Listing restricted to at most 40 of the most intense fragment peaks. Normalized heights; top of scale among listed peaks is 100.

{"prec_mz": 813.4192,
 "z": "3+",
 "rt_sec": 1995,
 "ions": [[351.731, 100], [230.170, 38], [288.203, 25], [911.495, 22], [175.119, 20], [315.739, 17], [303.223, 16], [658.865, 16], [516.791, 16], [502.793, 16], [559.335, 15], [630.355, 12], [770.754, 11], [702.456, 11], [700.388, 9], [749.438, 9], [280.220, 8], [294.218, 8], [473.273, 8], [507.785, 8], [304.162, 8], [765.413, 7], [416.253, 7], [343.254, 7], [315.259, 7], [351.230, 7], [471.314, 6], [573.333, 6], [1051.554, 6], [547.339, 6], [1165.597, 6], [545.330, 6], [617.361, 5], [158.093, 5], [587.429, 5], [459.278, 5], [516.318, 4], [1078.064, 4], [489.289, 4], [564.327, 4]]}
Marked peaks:
175.119: y1 +R
288.203: y2 +L
516.318: y4 +VE
617.361: y5 +T
587.429: b1 +(+229.16)-K(+229.16)
294.218: b1^2
702.456: b2 +D
351.731: b2^2
416.253: b3^2 +E
473.273: b4^2 +N
516.791: b5^2 +S
573.333: b6^2 +I
630.355: b7^2 +N
658.865: b8^2 +G
158.093: y1-NH3
911.495: y8-CH4SO
507.785: b5-H2O^2
564.327: b6-H2O^2
230.170: tag ion
Sequence: (+229.16)-K(+229.16)DENSINGM(+15.99)PNM(+15.99)TVELR
Assignment confidence: confident, 99%
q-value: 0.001 | Precursor neutral mass: 2437.236 Da | Order taken from the database: M9-M12, V14-E15

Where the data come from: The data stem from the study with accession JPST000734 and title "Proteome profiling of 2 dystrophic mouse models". The origin of the sample is Mus musculus. Sample conditions: strain: C57BL/6 background; material: tibialis anterior muscle; health: mixed: healthy and Duchenne muscular dystrophy models; time: 16 weeks of age; multiplexed genotypes: wild type, mdx, mdx52 (3 mice each); fraction: IEF fraction 49. The peptides result from digestion with trypsin. Which instrument and fragmentation? Q Exactive and HCD.